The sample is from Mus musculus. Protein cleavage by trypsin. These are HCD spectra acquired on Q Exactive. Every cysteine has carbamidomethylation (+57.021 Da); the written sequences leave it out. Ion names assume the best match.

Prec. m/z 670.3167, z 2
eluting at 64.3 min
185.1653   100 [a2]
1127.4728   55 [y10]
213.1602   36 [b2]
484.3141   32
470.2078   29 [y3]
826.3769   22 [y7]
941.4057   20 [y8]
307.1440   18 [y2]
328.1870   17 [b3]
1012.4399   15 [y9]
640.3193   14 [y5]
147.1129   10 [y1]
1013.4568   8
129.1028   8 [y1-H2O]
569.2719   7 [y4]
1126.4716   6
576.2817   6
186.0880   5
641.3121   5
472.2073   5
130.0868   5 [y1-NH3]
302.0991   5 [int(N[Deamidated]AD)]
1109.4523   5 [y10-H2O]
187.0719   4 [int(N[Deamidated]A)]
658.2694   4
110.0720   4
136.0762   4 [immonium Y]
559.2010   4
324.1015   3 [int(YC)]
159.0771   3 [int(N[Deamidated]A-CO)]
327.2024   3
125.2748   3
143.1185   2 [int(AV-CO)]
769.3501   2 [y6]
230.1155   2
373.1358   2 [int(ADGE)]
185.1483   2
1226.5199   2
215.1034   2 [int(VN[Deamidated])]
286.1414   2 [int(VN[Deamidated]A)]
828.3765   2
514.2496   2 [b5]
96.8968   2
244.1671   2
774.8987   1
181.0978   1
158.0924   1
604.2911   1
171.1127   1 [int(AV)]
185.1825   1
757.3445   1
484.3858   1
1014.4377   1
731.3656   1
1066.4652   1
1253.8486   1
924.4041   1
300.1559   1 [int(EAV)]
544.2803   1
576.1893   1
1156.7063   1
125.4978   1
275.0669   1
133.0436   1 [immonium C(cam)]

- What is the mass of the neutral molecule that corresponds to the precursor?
  1338.619 Da [(m/z − 1.00728) × 2].

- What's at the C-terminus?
  K, lysine.

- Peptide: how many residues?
  Residues: 12.

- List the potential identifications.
  LVN[Deamidated]ADGEAVYCK - confident

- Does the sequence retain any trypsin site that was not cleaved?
  Missed cleavages: none.